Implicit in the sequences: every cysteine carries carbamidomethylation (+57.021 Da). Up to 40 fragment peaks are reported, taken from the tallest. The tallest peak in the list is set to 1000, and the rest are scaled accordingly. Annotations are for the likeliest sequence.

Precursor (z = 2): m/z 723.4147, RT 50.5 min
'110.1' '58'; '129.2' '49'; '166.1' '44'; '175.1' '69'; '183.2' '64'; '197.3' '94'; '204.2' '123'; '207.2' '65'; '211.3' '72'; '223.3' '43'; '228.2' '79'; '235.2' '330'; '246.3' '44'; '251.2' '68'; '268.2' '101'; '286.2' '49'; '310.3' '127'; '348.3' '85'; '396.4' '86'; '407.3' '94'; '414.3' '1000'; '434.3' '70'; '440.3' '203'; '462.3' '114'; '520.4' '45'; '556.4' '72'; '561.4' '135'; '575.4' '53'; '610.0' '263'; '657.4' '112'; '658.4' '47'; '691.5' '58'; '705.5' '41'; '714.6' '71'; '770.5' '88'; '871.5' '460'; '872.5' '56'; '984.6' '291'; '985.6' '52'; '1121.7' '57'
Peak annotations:
ion	m/z
y1 +R	175.1
y2 +A	246.3
y5 +PVN	556.4
y6 +T	657.4
y7 +I	770.5
y8 +T	871.5
y9 +I	984.6
y10 +H	1121.7
y10^2	561.4
y11^2 +P	610.0
b4	462.3
b5 +I	575.4
b2-NH3	211.3
a4	434.3
parent-H2O^2	714.6
immonium H	110.1
y9 13C	985.6
Interpretation: INPHITITPVNAR, probability 99%
Modifications: none | Formula: C64H108N20O18 | Stretches of unproven order: I1-N2, P9-N11

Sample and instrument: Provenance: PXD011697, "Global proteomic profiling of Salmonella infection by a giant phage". Sample: Salmonella phage SPN3US. Experimental condition: material: cells; medium: M9CA medium with glucose. The digesting enzyme was trypsin. Which instrument? Orbitrap Fusion Lumos. Fragment tolerance: 0.5 m/z.